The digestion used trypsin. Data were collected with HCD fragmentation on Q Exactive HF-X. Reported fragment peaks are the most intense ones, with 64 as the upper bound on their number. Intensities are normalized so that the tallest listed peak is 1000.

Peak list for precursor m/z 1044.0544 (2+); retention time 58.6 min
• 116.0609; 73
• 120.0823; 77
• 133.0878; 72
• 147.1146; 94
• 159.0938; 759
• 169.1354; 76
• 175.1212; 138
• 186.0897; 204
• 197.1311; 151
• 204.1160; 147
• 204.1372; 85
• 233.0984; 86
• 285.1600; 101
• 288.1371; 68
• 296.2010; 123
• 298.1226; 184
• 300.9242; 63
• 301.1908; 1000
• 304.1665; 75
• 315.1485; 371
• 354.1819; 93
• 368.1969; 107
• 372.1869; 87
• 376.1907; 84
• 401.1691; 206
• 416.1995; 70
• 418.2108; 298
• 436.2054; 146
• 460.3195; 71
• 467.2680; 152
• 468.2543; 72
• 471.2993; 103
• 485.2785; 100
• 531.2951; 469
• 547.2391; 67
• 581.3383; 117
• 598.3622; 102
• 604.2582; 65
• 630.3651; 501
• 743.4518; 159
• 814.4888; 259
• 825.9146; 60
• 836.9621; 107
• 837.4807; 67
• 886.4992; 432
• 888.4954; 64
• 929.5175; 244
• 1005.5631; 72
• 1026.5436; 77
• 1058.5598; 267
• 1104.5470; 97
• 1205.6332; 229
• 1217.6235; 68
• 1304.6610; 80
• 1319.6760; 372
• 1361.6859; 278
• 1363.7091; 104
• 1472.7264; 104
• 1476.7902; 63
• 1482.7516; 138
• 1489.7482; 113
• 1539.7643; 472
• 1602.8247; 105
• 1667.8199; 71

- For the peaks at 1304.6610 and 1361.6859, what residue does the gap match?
  The gap comes to 57.0249. The residue that fits is glycine (G), residue mass 57.0215.

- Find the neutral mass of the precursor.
  In daltons, 2086.094, from (m/z − 1.00728) × 2.

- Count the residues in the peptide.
  Residues: 20.

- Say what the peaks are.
  imm(F): 120.0823
y1: 147.1146
b2: 186.0897
y2: 204.1372
b3: 285.1600
y3: 301.1908
b4-18: 354.1819
b4: 372.1869
b5-18: 467.2680
b5-17: 468.2543
y5: 471.2993
b5: 485.2785
b6-17: 581.3383
b6: 598.3622
y10: 1104.5470
y11: 1217.6235
y12: 1304.6610
y13: 1361.6859
y14-17: 1472.7264
y14: 1489.7482
y15: 1602.8247

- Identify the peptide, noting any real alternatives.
  ANVSLLQGSLNDFEQGLPGK (confident)

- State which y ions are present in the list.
  y1, y2, y3, y5, y10, y11, y12, y13, y14 and y15.